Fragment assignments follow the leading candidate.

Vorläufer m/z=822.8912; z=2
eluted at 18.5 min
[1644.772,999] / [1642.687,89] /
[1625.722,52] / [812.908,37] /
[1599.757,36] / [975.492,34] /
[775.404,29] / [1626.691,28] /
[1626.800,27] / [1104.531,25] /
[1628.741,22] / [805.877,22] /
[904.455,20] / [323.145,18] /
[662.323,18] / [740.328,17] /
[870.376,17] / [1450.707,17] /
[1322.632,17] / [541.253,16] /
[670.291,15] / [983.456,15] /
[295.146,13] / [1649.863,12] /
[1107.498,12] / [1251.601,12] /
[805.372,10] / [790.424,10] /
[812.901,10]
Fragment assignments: 662.323 y6, 775.404 y7 +L, 904.455 y8 +E, 975.492 y9 +A, 1104.531 y10 +E, 1251.601 y11 +F, 1322.632 y12 +A, 1450.707 y13 +Q, 323.145 b2 +(cam)-HQ, 541.253 b4 +AF, 670.291 b5 +E, 870.376 b7 +AE, 983.456 b8 +L, 295.146 a2, 1644.772 parent
Best candidate: (cam)-HQAFEAELSANQSR
Match probability: 50%
Not ruled out: H(cam)QAFEAELSANQSR 40%
Too few site-determining ions to place the modification firmly.
Measured neutral mass: 1643.768 Da

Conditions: The analysed material came from Mus musculus. Conditions of this sample: material: bone marrow myeloma cells; treatment: immunoprecipitation with anti-YBX1 antibody; extract: YBX1 immunoprecipitate, in-gel trypsin digest. Digestion protease: trypsin. How were the spectra acquired? On Q Exactive HF, using CID.